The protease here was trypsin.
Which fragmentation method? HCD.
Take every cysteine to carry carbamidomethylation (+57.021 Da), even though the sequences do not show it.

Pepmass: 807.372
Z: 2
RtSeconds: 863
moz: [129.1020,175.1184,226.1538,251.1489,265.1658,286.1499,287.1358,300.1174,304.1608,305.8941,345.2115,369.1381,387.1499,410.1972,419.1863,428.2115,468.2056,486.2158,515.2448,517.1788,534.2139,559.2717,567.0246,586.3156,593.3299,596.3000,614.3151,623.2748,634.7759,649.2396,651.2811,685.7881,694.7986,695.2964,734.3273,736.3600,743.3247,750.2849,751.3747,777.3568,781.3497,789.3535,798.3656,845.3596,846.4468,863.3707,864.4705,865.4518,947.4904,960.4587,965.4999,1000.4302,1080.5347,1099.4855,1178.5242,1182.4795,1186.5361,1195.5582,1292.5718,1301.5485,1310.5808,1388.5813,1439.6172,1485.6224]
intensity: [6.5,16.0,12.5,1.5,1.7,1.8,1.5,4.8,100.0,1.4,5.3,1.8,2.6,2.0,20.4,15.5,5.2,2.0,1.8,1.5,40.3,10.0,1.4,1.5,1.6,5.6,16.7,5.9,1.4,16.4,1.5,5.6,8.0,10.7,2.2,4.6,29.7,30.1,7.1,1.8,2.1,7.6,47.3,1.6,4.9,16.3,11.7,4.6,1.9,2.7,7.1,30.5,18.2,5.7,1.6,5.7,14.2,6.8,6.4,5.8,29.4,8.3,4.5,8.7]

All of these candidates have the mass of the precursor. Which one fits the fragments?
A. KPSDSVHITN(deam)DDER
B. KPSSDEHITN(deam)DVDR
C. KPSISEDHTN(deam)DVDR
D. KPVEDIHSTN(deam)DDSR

Choose A, KPSDSVHITN(deam)DDER. Tally of matched b and y ions: 26 for A, 12 for B, 9 for C and 7 for D.

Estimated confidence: 99%
Fragment matches: 175.1184 y1, 226.1538 b2, 251.1489 internal HI, 286.1499 y2-H2O, 287.1358 y2-NH3, 300.1174 internal PSD, 304.1608 y2, 387.1499 internal PSDS, 410.1972 b4-H2O, 419.1863 y3, 428.2115 b4, 486.2158 internal PSDSV, 515.2448 b5, 534.2139 y4, 586.3156 a6, 596.3000 b6-H2O, 614.3151 b6, 623.2748 internal PSDSVH, 649.2396 y5, 651.2811 y11++, 685.7881 y12-H2O++, 694.7986 y12++, 695.2964 y12++ iso1, 734.3273 y13-H2O++, 743.3247 y13++, 750.2849 y6, 751.3747 b7, 798.3656 prec-H2O++, 845.3596 y7-H2O, 846.4468 b8-H2O, 863.3707 y7, 947.4904 b9-H2O, 965.4999 b9, 1000.4302 y8, 1080.5347 b10, 1099.4855 y9, 1178.5242 b11-NH3, 1186.5361 y10, 1195.5582 b11, 1292.5718 b12-H2O, 1301.5485 y11, 1310.5808 b12, 1388.5813 y12, 1439.6172 b13, 1485.6224 y13